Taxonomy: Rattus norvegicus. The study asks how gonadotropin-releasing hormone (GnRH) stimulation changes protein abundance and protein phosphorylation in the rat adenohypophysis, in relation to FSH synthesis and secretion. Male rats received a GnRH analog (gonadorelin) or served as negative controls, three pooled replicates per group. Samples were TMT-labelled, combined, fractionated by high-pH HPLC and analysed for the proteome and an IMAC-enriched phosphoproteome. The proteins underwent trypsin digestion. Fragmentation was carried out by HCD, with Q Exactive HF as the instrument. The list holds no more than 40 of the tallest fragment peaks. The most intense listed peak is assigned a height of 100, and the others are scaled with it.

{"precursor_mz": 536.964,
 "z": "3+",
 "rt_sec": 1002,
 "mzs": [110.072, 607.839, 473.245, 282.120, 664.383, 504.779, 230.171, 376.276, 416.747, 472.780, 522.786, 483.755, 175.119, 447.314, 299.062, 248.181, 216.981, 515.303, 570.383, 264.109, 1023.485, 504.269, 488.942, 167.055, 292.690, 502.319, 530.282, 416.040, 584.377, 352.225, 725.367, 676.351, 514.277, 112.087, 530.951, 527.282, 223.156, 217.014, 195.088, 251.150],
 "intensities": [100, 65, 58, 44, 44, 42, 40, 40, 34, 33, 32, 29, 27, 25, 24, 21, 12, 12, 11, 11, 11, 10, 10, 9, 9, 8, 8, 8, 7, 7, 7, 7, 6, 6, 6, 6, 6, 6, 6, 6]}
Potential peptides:
- SGHLGLPDEGNRK[TMT6plex], firm, 99%
Mods: a TMT 6/10/11-plex tag on K13
Molecular formula: C65[13C]4H114N21[15N]O22
Monoisotopic mass: 1607.8583 Da
Share of listed intensity explained: 54%
Cleavages seen: 7 of 12
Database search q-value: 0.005
Marked peaks:
110.072 imm(H)
112.087 imm(R-NH3)
195.088 internal-GH
223.156 internal-HL-CO
230.171 cleaved tag
251.150 internal-HL
264.109 b3-H2O
282.120 b3
352.225 y4++
376.276 y1
416.747 y5++
488.942 y11+++
514.277 y7-NH3++
522.786 y7++
607.839 y9++
664.383 y10++